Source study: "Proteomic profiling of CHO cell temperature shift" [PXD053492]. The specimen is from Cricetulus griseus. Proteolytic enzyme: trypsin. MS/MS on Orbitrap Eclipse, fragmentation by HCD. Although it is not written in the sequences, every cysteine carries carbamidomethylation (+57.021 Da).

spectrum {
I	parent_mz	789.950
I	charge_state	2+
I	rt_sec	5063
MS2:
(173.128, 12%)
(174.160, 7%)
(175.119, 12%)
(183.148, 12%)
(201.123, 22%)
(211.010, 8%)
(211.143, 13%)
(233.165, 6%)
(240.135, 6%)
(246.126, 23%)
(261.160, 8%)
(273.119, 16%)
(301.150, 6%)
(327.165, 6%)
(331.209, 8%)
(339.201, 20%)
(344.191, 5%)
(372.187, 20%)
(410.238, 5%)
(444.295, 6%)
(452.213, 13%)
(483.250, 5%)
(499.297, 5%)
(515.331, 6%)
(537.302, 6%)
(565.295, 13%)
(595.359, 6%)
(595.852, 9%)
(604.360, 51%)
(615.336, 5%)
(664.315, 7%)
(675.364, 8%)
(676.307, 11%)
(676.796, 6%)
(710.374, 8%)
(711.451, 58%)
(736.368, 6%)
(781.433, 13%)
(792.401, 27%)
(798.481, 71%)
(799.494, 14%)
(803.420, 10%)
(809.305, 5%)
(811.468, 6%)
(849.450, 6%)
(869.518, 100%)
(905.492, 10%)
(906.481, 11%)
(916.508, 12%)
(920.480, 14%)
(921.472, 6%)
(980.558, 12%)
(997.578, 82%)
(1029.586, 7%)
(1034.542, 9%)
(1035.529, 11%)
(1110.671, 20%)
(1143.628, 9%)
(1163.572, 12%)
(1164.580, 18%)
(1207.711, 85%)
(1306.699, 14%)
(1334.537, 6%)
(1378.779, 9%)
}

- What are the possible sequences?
  VTGNPLQASPVALGVR
Estimated probability: 99%
Next best: none close

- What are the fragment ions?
  a2	173.128
y1	175.119
int(PL-CO)	183.148
b2	201.123
int(PL)	211.143
b3-H2O	240.135
int(TGN)	273.119
y3	331.209
int(PLQ)	339.201
a4	344.191
b4	372.187
int(PLQA)	410.238
y4	444.295
b5-NH3	452.213
y10^2	499.297
y5	515.331
b6-NH3	565.295
y12-H2O^2	595.359
y12-NH3^2	595.852
y12^2	604.360
b7	710.374
y7	711.451
b8	781.433
y8	798.481
y9	869.518
y10-NH3	980.558
y10	997.578
y11	1110.671
y12	1207.711
y14	1378.779

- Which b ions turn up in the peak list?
  b2, b4, b7 and b8.

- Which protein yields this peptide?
  Activator of 90 kDa heat shock protein ATPase-like 2 (H671_1g3231, G3I8E0), residues 175 to 190; it is shared, with other genes numbering 1.

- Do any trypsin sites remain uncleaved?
  None present.